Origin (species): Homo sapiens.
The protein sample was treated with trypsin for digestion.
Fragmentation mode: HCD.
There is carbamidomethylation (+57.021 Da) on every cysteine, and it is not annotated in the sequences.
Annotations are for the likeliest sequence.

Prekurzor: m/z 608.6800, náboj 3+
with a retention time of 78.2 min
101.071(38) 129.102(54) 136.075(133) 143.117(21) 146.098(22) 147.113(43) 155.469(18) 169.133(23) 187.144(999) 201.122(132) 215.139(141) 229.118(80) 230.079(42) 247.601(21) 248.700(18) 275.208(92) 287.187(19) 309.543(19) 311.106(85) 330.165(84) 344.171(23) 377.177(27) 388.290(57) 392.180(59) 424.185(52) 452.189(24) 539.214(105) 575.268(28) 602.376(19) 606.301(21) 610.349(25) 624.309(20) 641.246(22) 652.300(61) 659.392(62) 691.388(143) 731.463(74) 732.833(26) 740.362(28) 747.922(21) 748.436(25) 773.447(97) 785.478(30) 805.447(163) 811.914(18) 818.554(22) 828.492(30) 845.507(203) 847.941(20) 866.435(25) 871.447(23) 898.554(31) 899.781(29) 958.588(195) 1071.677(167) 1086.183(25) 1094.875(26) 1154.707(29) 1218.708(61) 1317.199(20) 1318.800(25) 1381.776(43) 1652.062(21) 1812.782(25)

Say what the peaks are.
147.11,y1
275.21,y2
388.29,y3
731.46,y6
845.51,y7
958.59,y8
1071.68,y9
1218.71,y10
1381.78,y11
691.39,y11++
747.92,y12++
805.45,y13++
215.14,b2
330.17,b3
866.44,b7
129.10,y1-H2O
828.49,y7-NH3
1154.71,y10-CH4SO
659.39,y11-CH4SO++
773.45,y13-CH4SO++
187.14,a2
201.12,int. ID-CO
229.12,int. ID
311.11,int. YM[Oxidation]
392.18,int. DIY
539.21,int. DIYM[Oxidation]
136.08,Y immonium

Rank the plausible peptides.
1. TIDIYM[Oxidation]LLNTEILKK, 0.99

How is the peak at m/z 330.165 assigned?
The m/z 330.165 peak is b3, meaning the first 3 residues (TID), charge 1+.